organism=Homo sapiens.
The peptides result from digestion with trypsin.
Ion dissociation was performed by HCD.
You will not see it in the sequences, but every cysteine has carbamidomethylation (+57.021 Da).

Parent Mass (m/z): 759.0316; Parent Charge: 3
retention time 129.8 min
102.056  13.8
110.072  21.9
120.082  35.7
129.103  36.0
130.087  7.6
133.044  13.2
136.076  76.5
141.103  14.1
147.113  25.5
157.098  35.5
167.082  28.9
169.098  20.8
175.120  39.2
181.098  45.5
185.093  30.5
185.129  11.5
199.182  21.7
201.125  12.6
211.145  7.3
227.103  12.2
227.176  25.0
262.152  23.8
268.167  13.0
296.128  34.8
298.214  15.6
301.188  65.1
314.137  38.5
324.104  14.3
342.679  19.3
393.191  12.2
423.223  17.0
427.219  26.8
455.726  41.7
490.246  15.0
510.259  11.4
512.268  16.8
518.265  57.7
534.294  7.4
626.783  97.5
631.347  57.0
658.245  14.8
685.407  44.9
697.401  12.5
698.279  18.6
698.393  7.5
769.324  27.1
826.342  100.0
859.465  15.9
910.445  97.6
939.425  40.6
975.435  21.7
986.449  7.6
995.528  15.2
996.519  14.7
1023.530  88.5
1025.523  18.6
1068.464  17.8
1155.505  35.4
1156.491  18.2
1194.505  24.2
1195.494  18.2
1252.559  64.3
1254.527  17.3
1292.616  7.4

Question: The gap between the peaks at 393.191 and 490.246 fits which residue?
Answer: Peak-to-peak difference 97.055; matches proline (P), residue mass 97.053.

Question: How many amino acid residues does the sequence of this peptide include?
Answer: It contains 21 residues.

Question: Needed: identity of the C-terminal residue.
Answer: K, lysine.

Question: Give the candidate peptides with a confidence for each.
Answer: TPGHPPPPEIPSELGACDFEK [almost certain, 99%]

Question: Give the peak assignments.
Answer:
826.34,y7
910.45,b9
626.78,y11^2
1023.53,b10
1252.56,y11
518.27,int(PPPPE)
631.35,int(PPPPEI)
181.10,b2-H2O
455.73,b9^2
939.43,y8
314.14,int(PSE)
129.10,y1-H2O
120.08,imm(F)
157.10,int(PS-CO)
1155.51,y10
296.13,int(PSE-H2O)
185.09,int(PS)
167.08,int(PS-H2O)
769.32,y6
427.22,int(EIPS)
147.11,y1
110.07,imm(H)
342.68,b7^2
698.28,y5
1068.46,y9
423.22,y3
512.27,b10^2
995.53,a10
490.25,b5
102.06,imm(E)
133.04,imm(C(cam))
393.19,b4
227.10,int(PE)
130.09,y1-NH3
534.29,int(PPPEI)
211.15,int(IP)